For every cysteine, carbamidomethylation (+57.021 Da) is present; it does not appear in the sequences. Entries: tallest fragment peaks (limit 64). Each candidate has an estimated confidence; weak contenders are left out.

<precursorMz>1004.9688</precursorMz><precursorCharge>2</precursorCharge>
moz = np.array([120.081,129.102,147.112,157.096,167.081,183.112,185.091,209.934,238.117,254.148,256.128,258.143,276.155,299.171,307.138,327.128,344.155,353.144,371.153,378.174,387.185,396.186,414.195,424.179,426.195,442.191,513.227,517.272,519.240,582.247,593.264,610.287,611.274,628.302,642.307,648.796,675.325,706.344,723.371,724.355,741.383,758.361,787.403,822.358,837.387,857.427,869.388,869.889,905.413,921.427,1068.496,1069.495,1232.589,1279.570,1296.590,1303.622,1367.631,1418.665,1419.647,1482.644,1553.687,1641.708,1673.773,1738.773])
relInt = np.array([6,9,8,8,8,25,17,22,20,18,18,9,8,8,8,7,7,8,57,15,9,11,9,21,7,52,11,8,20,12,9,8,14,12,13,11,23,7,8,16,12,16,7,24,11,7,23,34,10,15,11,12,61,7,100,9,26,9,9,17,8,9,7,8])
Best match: ISAPSADAPMFVM[Oxidation]GVNEEK
Match probability: 99%
Next best: none found
Modifications: oxidation on M13
Share of listed intensity explained: 68%
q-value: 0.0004
From protein: Glyceraldehyde-3-phosphate dehydrogenase (LOC116300146, A0A6P8I9T7)
Position in protein: 120-138
Measured neutral mass: 2007.923 Da
Termini: one end was not made by the enzyme
Peak annotations: 120.08 is Imm-F, 129.10 is y1-H2O, 147.11 is y1, 183.11 is b2-H2O, 238.12 is internal SAP-H2O, 254.15 is b3-H2O, 256.13 is internal SAP, 258.14 is y2-H2O, 276.16 is y2, 371.15 is internal PSAD, 387.19 is y3-H2O, 442.19 is internal PSADA, 519.24 is y4, 642.31 is b7, 648.80 is y11²⁺, 675.33 is y6, 758.36 is y7-CH4SO, 822.36 is y7, 837.39 is y16-CH4SO²⁺, 857.43 is y8-CH4SO, 869.39 is y16²⁺, 869.89 is y16²⁺+i, 921.43 is y8, 1068.50 is y9, 1069.50 is y9+i, 1232.59 is y11-CH4SO, 1279.57 is y11-NH3, 1296.59 is y11, 1303.62 is y12-CH4SO, 1367.63 is y12, 1482.64 is y13, 1553.69 is y14, 1673.77 is y16-CH4SO

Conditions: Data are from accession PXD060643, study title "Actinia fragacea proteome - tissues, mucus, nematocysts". The sample was prepared from Actinia fragacea. Conditions of this sample: extract: SDT buffer protein extract, trypsin digest. Protein digestion was performed with trypsin. For these measurements the instrument was Q Exactive HF.